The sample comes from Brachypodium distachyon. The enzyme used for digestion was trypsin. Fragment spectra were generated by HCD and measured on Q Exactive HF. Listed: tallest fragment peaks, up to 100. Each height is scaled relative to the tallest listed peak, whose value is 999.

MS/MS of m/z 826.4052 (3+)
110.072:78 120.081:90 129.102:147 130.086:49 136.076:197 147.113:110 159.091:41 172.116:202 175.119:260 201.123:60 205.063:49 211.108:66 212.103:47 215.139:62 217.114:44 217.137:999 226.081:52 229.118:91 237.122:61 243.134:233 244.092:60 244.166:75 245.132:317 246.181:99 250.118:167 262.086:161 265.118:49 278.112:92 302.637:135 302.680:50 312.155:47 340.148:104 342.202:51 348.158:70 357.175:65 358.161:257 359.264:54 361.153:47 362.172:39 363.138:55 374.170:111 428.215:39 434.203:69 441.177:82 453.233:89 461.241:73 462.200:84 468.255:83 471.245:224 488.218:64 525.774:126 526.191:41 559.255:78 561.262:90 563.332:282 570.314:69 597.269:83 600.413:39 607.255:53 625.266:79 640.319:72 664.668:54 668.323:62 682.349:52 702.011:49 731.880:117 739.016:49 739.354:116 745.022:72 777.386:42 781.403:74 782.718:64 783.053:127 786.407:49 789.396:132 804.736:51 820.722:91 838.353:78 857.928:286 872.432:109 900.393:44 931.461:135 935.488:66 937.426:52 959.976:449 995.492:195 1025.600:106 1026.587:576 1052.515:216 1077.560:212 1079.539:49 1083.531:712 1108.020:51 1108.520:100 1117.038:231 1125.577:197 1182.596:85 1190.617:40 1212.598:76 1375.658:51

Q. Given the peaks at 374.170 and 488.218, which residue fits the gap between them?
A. A difference of 114.048 is observed; it matches asparagine (N), residue mass 114.043.

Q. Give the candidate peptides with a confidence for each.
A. MLENAGFHDVIAEDRTDQFLR (prob. 99%)

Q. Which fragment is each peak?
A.
| m/z | ion |
|---|---|
| 217.137 | a2 |
| 959.976 | y16++ |
| 245.132 | b2 |
| 857.928 | y14++ |
| 563.332 | y4 |
| 175.119 | y1 |
| 1117.038 | y19++ |
| 1052.515 | y18++ |
| 995.492 | y17++ |
| 931.461 | y15++ |
| 789.396 | y13++ |
| 783.053 | y20+++ M+1 |
| 525.774 | y8++ |
| 731.880 | y12++ |
| 374.170 | b3 |
| 1108.520 | y19-NH3++ |
| 820.722 | p-NH3+++ |
| 120.081 | Imm-F |
| 468.255 | y7++ |
| 559.255 | b5 |
| 110.072 | Imm-H |
| 745.022 | y19+++ |
| 935.488 | y7 |
| 357.175 | LEN internal |
| 782.718 | y20+++ |
| 488.218 | b4 |
| 682.349 | y11++ |
| 1108.020 | y19-H2O++ |
| 702.011 | y18+++ |
| 900.393 | b8 |
| 428.215 | LENA internal |